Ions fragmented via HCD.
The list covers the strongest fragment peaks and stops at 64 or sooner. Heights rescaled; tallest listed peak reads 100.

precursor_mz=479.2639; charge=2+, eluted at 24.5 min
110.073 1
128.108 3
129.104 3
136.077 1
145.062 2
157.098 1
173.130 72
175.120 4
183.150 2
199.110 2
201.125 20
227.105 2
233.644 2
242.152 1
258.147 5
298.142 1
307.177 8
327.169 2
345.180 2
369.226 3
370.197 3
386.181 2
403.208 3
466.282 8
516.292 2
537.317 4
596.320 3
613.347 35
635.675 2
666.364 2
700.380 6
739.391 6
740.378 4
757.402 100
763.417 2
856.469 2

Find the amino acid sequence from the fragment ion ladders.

The 2+ precursor ion, m/z 479.2639, has neutral mass 956.513 Da.

The y series goes from the C-terminus, and its starting value is water plus a proton (19.018):
y1 175.120: +156.102 = R
y3 403.208: +228.088 = a gap (could be M + P, or N + N, in either order)
y4 516.292: +113.084 = L/I
y5 613.347: +97.055 = P
y6 700.380: +87.033 = S
y7 757.402: +57.022 = G
y8 856.469: +99.067 = V
Difference between MH+ and the last y ion: 101.05 = T

b-ion ladder, read starting at the N-terminus, from a single proton (1.007):
b2 201.125: +200.118 = a gap (could be L/I + S, or T + V, in either order)
b3 258.147: +57.022 = G
b4 345.180: +87.033 = S

These singly charged ions give only part of the sequence: TVGSPL[gap 228.088]R. L = Leu or Ile.

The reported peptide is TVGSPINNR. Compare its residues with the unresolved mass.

228.088 Da is NN, whose residues add up to 228.086.
Total: 956.504 Da calculated, 956.513 Da from the precursor.

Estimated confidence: 99%
Assigned peaks: 175.12 y1 | 403.21 y3 | 516.29 y4 | 613.35 y5 | 307.18 y5 2+ | 700.38 y6 | 757.40 y7 | 856.47 y8 | 201.13 b2 | 258.15 b3 | 345.18 b4 | 386.18 y3-NH3 | 596.32 y5-NH3 | 739.39 y7-H2O | 740.38 y7-NH3 | 370.20 y7-H2O 2+ | 327.17 b4-H2O | 173.13 a2 | 129.10 VG-CO internal | 145.06 GS internal | 157.10 VG internal